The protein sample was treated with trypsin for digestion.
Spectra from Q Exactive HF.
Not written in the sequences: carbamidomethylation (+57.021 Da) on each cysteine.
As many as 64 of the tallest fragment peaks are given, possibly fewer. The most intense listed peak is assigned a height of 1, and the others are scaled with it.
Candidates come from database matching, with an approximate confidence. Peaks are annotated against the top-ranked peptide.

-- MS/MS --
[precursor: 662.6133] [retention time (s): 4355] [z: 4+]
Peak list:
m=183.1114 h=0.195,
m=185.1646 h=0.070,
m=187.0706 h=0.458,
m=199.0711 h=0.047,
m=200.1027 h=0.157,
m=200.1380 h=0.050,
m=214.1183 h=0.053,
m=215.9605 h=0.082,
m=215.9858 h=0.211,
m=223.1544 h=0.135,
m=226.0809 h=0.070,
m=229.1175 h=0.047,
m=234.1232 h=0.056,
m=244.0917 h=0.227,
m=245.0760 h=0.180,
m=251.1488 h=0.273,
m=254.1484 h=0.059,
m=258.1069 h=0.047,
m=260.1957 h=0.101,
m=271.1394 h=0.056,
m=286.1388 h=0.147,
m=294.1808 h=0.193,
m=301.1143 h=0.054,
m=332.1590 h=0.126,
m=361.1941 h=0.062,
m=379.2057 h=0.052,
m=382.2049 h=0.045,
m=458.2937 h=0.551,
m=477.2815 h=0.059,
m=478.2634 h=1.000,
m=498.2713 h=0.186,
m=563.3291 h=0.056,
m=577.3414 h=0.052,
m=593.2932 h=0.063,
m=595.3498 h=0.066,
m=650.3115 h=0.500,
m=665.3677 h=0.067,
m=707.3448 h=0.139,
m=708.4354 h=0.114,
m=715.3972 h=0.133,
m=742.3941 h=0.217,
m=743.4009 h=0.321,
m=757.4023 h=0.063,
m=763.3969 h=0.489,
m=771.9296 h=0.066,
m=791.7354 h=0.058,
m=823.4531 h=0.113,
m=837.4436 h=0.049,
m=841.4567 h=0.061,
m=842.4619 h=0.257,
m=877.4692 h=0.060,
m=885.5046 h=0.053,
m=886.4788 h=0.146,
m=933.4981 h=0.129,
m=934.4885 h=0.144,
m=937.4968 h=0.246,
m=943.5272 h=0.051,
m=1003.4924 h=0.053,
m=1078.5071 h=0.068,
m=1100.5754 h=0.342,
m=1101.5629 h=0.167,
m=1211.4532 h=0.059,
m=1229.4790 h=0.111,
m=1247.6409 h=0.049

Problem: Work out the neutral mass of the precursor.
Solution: M = (m/z − 1.00728) × 4 = 2646.424 Da.

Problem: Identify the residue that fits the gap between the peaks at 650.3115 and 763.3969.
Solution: Delta = 113.0854; match: leucine or isoleucine (L/I) (residue mass 113.0841).

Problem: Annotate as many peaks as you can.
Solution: 214.1183: int. VGG, 223.1544: a(2), 251.1488: b(2), 286.1388: int. IGD, 294.1808: y(2), 332.1590: int. PYA, 361.1941: b(3)-18, 379.2057: b(3), 382.2049: y(7)(2+), 478.2634: y(4), 563.3291: b(5), 593.2932: y(5), 650.3115: y(6), 665.3677: b(12)(2+), 743.4009: y(16)-17(2+), 757.4023: b(7), 763.3969: y(7), 771.9296: b(15)(2+), 877.4692: b(18)-18(2+), 885.5046: b(8), 886.4788: b(18)(2+), 933.4981: y(9), 937.4968: y(19)-17(2+)

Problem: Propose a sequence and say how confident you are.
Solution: HLQLAGHKPYALVGGATGLIGDPSFK, probability 0.99